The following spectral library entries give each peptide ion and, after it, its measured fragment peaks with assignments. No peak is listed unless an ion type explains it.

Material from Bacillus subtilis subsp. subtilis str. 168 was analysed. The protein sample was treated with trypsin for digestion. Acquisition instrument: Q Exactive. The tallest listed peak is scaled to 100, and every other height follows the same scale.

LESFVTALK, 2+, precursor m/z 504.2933
102.06   13 <E immonium>
120.08   17 <F immonium>
129.10   15 <y1-H2O>
130.09   8 <y1-NH3>
147.11   17 <y1>
157.13   16 <int(AL-CO)>
185.13   10 <int(AL)>
207.11   7 <int(SF-CO)>
215.14   100 <a2>
235.11   12 <int(SF)>
243.13   38 <b2>
260.20   6 <y2>
331.23   12 <y3>
334.18   8 <int(SFV)>
432.28   15 <y4>
531.35   8 <y5>
678.42   5 <y6>
765.45   53 <y7>
876.48   5 <y8-H2O>
894.49   10 <y8>
Reliability: 99%

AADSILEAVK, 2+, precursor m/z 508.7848
102.06   9 <E immonium>
115.09   100 <a2>
129.10   36 <y1-H2O>
130.09   22 <y1-NH3>
143.08   78 <b2>
147.11   33 <y1>
159.08   4 <int(AD-CO)>
173.13   7 <int(SI-CO)>
175.07   6 <int(DS-CO)>
187.07   6 <int(AD)>
201.12   18 <int(SI)>
203.07   8 <int(DS)>
215.14   14 <int(LE-CO)>
243.13   20 <int(LE)>
246.18   11 <y2>
258.11   19 <b3>
274.10   4 <int(ADS)>
298.14   8 <int(DSI-H2O)>
314.17   19 <int(LEA)>
316.15   10 <int(DSI)>
317.22   23 <y3>
327.13   9 <b4-H2O>
345.14   6 <b4>
356.22   3 <int(ILE)>
413.24   4 <int(LEAV)>
427.26   3 <int(ILEA)>
428.25   7 <y4-H2O>
446.26   20 <y4>
559.35   44 <y5>
672.43   12 <y6>
759.46   24 <y7>
874.49   55 <y8>
945.53   4 <y9>
Reliability: 99%